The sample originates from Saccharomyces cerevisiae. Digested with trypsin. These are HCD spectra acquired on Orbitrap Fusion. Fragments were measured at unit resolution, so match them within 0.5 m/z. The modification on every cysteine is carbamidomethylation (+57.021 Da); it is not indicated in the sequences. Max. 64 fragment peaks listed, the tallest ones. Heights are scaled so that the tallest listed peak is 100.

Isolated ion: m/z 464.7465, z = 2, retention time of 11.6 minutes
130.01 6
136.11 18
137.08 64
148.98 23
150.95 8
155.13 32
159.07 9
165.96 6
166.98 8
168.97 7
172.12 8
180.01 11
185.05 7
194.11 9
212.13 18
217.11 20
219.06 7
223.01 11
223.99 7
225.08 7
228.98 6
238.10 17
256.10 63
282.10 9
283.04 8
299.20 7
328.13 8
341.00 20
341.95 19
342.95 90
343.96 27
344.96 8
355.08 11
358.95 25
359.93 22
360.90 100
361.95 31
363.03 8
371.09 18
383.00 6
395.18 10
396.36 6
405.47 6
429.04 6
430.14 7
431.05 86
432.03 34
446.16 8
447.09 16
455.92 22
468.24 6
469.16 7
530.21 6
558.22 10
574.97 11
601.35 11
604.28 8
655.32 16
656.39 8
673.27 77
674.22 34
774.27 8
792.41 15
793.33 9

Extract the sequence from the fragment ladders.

Since the precursor at m/z 464.7465 has charge 2+, its neutral mass is 927.478 Da.

Reading the y ions from the C-terminus, with water plus a proton (19.018) as the start:
y 155.13: +136.11 = unidentified residues
y 256.10: +100.97 = T
y 371.09: +114.99 = D
Final y -> MH+: 557.40 = unidentified residues

Reading from the N-terminal end, the b series starts at a proton (1.007):
b 282.10: +281.09 = unidentified residues
b 395.18: +113.08 = L/I
b 558.22: +163.04 = Y
b 673.27: +115.05 = D
b 774.27: +101.00 = T
What remains between the final b ion and the whole peptide (MH+, less water)? 136.21 = unidentified residues

These singly charged ions give only part of the sequence: <gap 281.09>LYDT<gap 136.11>. Read L as L or I.

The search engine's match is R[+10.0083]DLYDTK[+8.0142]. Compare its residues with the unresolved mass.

- R[+10.0083]D: calculated 281.136, observed 281.09
- K[+8.0142]: calculated 136.109, observed 136.11
Whole peptide: calculated 927.478 Da, measured 927.478.

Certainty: 99%
Annotation: immonium Y = 136.11; y_1-H2O = 137.08; y_1 = 155.13; y_2-H2O = 238.10; y_2 = 256.10; b_2 = 282.10; y_3 = 371.09; b_3 = 395.18; p-H2O(2+) = 455.92; a_4 = 530.21; b_4 = 558.22; b_5-H2O = 655.32; b_5 = 673.27; b_5 iso1 = 674.22; b_6 = 774.27